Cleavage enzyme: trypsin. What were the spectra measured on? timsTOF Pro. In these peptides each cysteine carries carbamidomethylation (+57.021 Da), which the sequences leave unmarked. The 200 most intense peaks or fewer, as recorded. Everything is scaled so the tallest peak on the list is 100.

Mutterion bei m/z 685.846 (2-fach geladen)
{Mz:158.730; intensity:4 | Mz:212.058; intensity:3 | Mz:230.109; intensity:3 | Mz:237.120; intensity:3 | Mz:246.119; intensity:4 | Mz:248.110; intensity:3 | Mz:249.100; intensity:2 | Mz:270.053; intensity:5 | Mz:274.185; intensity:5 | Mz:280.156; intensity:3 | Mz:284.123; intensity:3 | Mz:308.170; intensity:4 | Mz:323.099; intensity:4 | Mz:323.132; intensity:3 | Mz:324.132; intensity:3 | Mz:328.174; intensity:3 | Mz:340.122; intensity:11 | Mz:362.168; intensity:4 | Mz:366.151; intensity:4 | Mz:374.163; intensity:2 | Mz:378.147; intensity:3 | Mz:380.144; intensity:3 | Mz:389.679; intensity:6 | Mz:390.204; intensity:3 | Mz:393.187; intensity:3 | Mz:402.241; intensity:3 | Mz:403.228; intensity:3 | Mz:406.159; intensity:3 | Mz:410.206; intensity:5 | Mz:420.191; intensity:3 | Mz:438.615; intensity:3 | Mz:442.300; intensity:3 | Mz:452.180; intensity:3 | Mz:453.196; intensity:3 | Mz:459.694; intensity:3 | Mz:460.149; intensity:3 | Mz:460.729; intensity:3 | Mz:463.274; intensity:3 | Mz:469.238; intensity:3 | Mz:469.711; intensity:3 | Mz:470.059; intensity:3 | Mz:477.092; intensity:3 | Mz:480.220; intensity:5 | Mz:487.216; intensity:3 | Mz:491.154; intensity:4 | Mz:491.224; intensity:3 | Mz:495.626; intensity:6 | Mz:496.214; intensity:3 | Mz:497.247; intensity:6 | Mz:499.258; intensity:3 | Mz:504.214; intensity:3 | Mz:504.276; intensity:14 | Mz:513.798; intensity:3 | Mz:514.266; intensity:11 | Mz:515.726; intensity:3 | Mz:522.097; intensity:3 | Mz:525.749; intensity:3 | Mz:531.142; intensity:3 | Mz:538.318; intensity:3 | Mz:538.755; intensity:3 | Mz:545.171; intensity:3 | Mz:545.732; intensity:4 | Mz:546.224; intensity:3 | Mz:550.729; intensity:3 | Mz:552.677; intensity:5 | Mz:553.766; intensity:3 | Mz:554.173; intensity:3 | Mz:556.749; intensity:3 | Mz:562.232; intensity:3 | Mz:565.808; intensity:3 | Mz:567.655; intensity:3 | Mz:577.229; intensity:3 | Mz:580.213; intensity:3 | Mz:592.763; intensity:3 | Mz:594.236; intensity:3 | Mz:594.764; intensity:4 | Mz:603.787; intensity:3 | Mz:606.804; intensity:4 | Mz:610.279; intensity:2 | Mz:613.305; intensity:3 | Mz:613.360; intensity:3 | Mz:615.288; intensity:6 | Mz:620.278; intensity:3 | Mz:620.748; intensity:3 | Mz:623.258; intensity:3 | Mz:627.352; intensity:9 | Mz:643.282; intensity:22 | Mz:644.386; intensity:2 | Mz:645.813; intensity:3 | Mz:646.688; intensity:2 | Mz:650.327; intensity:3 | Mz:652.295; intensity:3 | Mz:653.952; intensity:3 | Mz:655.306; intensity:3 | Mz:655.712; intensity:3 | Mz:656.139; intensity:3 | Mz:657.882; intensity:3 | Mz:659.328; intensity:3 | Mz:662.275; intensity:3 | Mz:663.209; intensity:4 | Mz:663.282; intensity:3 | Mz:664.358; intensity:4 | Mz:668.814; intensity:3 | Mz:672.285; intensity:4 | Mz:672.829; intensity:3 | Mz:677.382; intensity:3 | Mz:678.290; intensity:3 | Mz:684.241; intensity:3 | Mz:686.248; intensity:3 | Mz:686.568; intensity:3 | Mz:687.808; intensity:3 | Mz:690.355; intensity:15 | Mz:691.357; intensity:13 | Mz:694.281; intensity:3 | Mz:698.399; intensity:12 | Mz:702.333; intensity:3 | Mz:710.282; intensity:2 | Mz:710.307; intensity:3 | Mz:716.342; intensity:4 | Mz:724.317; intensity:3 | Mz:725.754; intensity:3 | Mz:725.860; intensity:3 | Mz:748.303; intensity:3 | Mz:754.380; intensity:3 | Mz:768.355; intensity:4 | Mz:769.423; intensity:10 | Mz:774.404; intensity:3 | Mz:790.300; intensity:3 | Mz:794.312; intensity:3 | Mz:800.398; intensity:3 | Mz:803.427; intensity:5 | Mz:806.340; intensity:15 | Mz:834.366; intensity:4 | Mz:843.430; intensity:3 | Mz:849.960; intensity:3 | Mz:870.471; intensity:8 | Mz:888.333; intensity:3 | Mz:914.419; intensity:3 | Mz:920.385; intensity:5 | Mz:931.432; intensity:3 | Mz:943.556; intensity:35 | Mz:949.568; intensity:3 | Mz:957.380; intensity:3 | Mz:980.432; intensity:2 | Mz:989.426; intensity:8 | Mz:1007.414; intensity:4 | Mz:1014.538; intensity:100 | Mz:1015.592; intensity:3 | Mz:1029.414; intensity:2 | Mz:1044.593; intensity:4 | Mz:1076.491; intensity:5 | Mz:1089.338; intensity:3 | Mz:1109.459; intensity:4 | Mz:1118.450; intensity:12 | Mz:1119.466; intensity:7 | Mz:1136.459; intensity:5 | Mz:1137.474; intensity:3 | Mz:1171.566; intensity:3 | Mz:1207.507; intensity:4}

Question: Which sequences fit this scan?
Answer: NNQPNIWTEVR (confidence 95%)

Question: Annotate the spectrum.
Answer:
274.19	y2
403.23	y3
504.28	y4
690.36	y5
803.43	y6
1014.54	y8
499.26	y8-NH3(2+)
340.12	b3-NH3
691.36	y5 iso1

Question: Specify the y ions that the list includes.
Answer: y2, y3, y4, y5, y6 and y8.

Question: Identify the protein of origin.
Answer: C1q-related factor-like (LOC113109746, A0A6P6Q6Y7, Carassius auratus), residues 32 to 42 (shared; other genes: 4).

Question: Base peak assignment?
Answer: The ion observed at m/z 1014.538 is y8. It represents the last 8 residues (PNIWTEVR), charge 1+.